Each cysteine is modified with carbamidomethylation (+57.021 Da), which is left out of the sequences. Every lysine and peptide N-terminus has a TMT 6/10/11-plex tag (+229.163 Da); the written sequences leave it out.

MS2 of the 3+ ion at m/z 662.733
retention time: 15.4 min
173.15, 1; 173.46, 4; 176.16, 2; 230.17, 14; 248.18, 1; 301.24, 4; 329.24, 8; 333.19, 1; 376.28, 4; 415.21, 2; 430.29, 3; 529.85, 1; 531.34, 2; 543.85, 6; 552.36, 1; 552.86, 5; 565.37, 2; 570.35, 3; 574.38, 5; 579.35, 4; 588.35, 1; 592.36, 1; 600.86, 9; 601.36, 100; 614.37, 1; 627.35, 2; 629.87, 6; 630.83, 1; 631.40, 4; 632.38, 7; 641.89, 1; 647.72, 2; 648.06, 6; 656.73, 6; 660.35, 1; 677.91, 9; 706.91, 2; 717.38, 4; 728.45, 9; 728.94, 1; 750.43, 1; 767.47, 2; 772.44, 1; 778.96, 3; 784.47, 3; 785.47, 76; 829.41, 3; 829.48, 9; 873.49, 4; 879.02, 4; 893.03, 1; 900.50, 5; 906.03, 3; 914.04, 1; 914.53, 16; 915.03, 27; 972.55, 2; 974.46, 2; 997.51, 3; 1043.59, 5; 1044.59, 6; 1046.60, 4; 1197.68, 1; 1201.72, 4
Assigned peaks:
376.28  y1 +K
574.38  y3 +PT
631.40  y4 +G
728.45  y5 +P
785.47  y6 +G
900.50  y7 +N[Deamidated]
677.91  y9^2 +PK
778.96  y11^2 +TT
829.48  y12^2 +T
329.24  b1 +V
430.29  b2 +T
531.34  b3 +T
632.38  b4 +T
543.85  b6^2 +PK
1201.72  b7 +N[Deamidated]
601.36  b7^2
629.87  b8^2 +G
706.91  b10^2 +PG
767.47  y6-18
614.37  b4-18
592.36  b7-18^2
301.24  a1
656.73  p-18^3
570.35  internal-PKN[Deamidated]
230.17  cleaved tag
Top candidate: VTTTPKN[Deamidated]GPGPTK
ID confidence: 99%
PTMs: deamidation on N7; Chemical formula: C80[13C]12H155N18[15N]3O26; Share of listed intensity explained: 68%; Bonds covered: 10 of 12; Species: Homo sapiens; Observed mass: 1985.177 Da

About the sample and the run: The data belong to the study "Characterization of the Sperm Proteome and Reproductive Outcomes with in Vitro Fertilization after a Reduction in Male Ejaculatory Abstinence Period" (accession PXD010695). The biological material was derived from Homo sapiens. Experimental condition: material: sperm from semen; clinical group: normal. enzyme=trypsin. The measurements used Orbitrap Fusion as the mass spectrometer and HCD for fragmentation.